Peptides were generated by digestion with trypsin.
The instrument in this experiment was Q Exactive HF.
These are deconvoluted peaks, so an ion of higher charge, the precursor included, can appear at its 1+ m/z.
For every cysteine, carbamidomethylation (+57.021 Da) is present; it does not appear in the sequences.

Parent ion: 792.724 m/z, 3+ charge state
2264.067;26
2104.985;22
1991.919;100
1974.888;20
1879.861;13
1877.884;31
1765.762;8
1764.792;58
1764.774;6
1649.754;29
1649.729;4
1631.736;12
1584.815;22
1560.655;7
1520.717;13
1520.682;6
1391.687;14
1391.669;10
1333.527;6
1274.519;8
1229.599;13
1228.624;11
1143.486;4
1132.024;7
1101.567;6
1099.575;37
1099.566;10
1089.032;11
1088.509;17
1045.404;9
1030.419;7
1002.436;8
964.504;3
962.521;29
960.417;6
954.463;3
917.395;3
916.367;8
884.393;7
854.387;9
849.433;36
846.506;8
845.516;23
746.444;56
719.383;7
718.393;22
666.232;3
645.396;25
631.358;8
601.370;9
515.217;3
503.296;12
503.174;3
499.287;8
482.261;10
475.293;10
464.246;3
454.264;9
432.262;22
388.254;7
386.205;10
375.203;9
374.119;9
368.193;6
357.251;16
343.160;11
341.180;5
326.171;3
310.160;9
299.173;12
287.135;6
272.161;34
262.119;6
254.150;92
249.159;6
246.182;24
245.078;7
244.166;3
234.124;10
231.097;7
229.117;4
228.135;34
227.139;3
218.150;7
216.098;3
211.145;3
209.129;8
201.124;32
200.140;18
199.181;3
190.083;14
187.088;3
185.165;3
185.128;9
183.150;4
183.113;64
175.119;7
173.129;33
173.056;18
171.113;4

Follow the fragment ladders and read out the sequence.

The precursor has m/z 792.724 and charge 3+, which gives a neutral mass of 2375.150 Da.

Beginning at water plus a proton (19.018), read the y ions from the C-terminus:
y2 246.182: +227.164 = maybe K + V; order not shown
y3 432.262: +186.080 = W
y4 503.296: +71.034 = A
y5 631.358: +128.062 = Q
y6 718.393: +87.035 = S
y7 849.433: +131.040 = M
y8 962.521: +113.088 = L/I
y9 1099.575: +137.054 = H
y10 1228.624: +129.049 = E
y11 1391.687: +163.063 = Y
y12 1520.717: +129.030 = E
y13 1649.754: +129.037 = E
y14 1764.792: +115.038 = D
y15 1877.884: +113.092 = L/I
y16 1991.919: +114.035 = N
y17 2104.985: +113.066 = L/I
Subtracting the last y ion from MH+: 271.17 = an open gap

Reading the b ions from the N-terminus, with a proton (1.007) as the start:
b2 201.124: +200.117 = maybe L/I + S, or T + V; order not shown
b3 272.161: +71.037 = A
b5 499.287: +227.126 = maybe A + R, or L/I + N, or Q + V; order not shown

Partial sequence: {200.117}ALNLDEEYEHLMSQAW{227.164}. L = Leu or Ile.

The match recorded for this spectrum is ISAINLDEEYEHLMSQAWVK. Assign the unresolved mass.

IS weighs 200.116, for the gap of 200.117.
VK weighs 227.163, for the gap of 227.164.
Calculated mass 2375.147 Da; observed 2375.150 Da.

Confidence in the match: very high
Annotated peaks: 173.129 -> a2, 183.113 -> b2-H2O, 185.128 -> internal AI, 200.140 -> internal IN-CO, 201.124 -> b2, 216.098 -> internal SQ, 228.135 -> internal IN, 229.117 -> internal LD, 244.166 -> a3, 245.078 -> internal DE, 246.182 -> y2, 254.150 -> b3-H2O, 272.161 -> b3, 287.135 -> internal SQA, 299.173 -> internal AIN, 343.160 -> internal NLD, 374.119 -> internal DEE, 386.205 -> internal SAIN, 432.262 -> y3, 482.261 -> b5-NH3, 499.287 -> b5, 503.296 -> y4, 631.358 -> y5, 718.393 -> y6, 849.433 -> y7, 962.521 -> y8, 1088.509 -> y18^2+, 1099.575 -> y9, 1132.024 -> y19^2+, 1228.624 -> y10, 1391.687 -> y11, 1520.717 -> y12, 1631.736 -> y13-H2O, 1649.754 -> y13, 1764.792 -> y14, 1877.884 -> y15, 1974.888 -> y16-NH3, 1991.919 -> y16, 2104.985 -> y17